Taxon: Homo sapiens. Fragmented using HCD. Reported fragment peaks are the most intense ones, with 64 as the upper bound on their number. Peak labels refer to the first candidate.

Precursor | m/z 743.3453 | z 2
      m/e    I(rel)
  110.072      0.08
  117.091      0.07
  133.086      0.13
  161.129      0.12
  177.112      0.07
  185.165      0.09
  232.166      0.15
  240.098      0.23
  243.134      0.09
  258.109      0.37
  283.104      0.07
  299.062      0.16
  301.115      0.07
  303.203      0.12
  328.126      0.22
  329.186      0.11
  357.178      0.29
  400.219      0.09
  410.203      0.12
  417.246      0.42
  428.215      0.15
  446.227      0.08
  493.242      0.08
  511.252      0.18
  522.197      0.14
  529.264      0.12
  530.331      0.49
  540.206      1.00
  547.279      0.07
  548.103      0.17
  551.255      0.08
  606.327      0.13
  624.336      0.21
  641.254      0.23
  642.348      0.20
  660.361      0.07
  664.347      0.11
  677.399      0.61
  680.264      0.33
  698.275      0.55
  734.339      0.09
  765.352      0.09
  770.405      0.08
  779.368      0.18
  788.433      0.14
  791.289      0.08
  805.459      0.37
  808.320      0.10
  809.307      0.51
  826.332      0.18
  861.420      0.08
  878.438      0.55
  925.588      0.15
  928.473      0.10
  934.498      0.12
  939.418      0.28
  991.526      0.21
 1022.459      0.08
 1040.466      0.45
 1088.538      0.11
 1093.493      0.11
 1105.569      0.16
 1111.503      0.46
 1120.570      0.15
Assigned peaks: 328.126 [y3], 540.206 [y5], 641.254 [y6], 698.275 [y7], 826.332 [y8], 939.418 [y9], 1040.466 [y10], 1111.503 [y11], 446.227 [b5], 660.361 [b7], 522.197 [y5-H2O], 680.264 [y7-H2O], 808.320 [y8-H2O], 809.307 [y8-NH3], 1022.459 [y10-H2O], 1093.493 [y11-H2O], 258.109 [b3-H2O], 357.178 [b4-H2O], 428.215 [b5-H2O], 529.264 [b6-H2O], 642.348 [b7-H2O], 770.405 [b8-H2O], 928.473 [b10-H2O], 734.339 [parent-H2O 2+], 400.219 [int. TLQG], 110.072 [Imm-H]
Call: SSTVATLQGTPDHGD (99%)
Modifications: none
Elemental formula: C60H96N18O26
Monoisotopic mass: 1484.6743 Da
Precursor error: +1.2 ppm
Intensity explained: 49%
Backbone bonds with an ion: 8 of 14
Protein: Mitotic interactor and substrate of PLK1 (MISP, Q8IVT2)
Location: 155-169
Measured neutral mass: 1484.676 Da
Order taken from the database: S1-V4, P11-D12, H13-D15